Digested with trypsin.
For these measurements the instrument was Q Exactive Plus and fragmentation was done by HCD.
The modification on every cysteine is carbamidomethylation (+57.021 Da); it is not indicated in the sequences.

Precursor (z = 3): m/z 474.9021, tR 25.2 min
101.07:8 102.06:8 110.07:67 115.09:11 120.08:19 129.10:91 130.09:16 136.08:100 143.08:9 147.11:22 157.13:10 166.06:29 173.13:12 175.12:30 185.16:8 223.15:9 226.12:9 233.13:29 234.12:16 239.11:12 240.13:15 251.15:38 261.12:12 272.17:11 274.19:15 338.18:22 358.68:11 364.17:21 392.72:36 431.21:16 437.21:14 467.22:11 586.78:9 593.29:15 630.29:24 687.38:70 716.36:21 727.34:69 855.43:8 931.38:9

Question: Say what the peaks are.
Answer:
102.06	imm. E
110.07	imm. H
136.08	imm. Y
175.12	y1
223.15	a2
233.13	int. PY-CO
239.11	int. HT
251.15	b2
261.12	int. PY
338.18	y2
364.17	y5^2
467.22	y3
586.78	y9^2
630.29	y4
727.34	y5
855.43	y6

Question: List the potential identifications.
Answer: IHTSEKPYEYR, 0.90

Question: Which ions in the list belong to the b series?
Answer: b2.

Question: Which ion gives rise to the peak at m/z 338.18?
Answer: What appears at m/z 338.18 is y2, namely the last 2 residues (YR), charge 1+.